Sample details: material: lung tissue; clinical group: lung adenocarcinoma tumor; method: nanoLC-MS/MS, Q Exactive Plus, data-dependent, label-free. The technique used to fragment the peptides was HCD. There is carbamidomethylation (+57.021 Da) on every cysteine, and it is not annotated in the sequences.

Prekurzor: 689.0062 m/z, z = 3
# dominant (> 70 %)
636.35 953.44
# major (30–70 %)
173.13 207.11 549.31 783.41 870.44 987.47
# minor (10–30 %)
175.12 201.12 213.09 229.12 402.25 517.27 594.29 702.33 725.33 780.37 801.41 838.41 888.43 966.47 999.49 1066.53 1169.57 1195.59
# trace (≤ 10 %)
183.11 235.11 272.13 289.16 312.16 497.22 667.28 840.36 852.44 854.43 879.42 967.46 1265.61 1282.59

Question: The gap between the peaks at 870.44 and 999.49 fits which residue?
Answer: The distance between the peaks is 129.05, which fits the residue mass of glutamate (E), 129.04.

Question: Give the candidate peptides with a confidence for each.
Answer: IDEVHMLDIESFSFLNR
Assignment confidence: 0.99

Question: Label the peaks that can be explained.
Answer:
y5	636.35
b8	953.44
y7	870.44
y6	783.41
y4	549.31
internal SF-CO	207.11
y1	175.12
y8	999.49
a2	201.12
b6	725.33
b9	1066.53
y3	402.25
b7	838.41
b2	229.12
b5	594.29
y16-H2O++	967.46
internal SF	235.11
internal EVHM	497.22
y2	289.16
y2-NH3	272.13
y14++	854.43
y7-H2O	852.44
b11	1282.59